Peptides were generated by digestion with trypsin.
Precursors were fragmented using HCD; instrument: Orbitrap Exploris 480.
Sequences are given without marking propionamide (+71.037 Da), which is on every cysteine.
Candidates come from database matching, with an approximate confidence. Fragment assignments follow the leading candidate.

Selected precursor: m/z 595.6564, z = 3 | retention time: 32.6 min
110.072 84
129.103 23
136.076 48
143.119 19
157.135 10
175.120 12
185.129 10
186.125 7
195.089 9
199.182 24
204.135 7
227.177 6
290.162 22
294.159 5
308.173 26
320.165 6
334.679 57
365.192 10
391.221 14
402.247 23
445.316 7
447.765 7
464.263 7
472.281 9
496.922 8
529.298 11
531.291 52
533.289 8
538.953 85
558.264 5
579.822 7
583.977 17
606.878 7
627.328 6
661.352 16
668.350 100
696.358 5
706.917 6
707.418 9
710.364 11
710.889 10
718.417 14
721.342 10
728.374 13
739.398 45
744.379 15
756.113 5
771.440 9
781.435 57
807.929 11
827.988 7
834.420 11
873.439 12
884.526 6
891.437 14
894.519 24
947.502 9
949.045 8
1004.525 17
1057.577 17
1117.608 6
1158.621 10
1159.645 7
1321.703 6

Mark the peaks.
- 175.12: y1 +R
- 402.25: y3 +VQ
- 531.29: y4 +E
- 668.35: y5 +H
- 334.68: y5++
- 781.44: y6 +L
- 391.22: y6++
- 894.52: y7 +L
- 447.77: y7++
- 1057.58: y8 +Y
- 529.30: y8++
- 1158.62: y9 +T
- 579.82: y9++
- 1321.70: y10 +Y
- 661.35: y10++
- 710.89: y11++ +V
- 739.40: y12++ +G
- 807.93: y13++ +H
- 538.95: y13+++
- 308.17: b3 +GLH
- 365.19: b4 +G
- 464.26: b5 +V
- 627.33: b6 +Y
- 728.37: b7 +T
- 891.44: b8 +Y
- 1004.53: b9 +L
- 1117.61: b10 +L
- 290.16: b3-H2O
- 710.36: b7-H2O
- 873.44: b8-H2O
- 143.12: a2
- 195.09: internal HG
- 199.18: internal LL-CO
- 227.18: internal LL
- 294.16: internal HGV
- 320.17: internal GVY
- 110.07: Imm-H
- 136.08: Imm-Y

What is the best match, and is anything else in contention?
GLHGVYTYLLHEVQR (99%)